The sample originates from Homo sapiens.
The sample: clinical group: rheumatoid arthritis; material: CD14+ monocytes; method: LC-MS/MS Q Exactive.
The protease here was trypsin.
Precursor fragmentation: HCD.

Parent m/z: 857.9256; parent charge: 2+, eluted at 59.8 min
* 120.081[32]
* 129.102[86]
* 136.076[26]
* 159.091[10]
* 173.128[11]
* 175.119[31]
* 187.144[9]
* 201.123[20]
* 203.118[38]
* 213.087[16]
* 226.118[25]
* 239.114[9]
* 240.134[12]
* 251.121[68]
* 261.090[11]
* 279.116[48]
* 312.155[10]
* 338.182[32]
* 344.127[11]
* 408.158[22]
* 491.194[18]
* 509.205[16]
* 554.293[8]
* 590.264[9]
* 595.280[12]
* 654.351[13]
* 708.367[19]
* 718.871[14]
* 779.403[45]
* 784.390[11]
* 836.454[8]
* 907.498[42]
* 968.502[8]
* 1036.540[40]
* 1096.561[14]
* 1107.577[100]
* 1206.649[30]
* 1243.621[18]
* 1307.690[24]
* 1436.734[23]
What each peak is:
120.081 → immonium F
136.076 → immonium Y
173.128 → internal TV-CO
175.119 → y1
201.123 → internal TV
251.121 → a2
261.090 → internal ME
279.116 → b2
338.182 → y2
408.158 → b3
491.194 → b4-H2O
509.205 → b4
554.293 → y9(2+)
590.264 → b5-H2O
595.280 → y4
654.351 → y11(2+)
708.367 → y5
718.871 → y12(2+)
779.403 → y6
784.390 → y13(2+)
907.498 → y7
1036.540 → y8
1107.577 → y9
1206.649 → y10
1307.690 → y11
1436.734 → y12
Interpretation: FMETVAEKALQEYR
ID confidence: 0.99
Runners-up: -
Error: -1.7 ppm; Backbone bonds with an ion: 12 of 13; Species: Homo sapiens; Measured neutral mass: 1713.837 Da; Stretches of unproven order: Q11-E12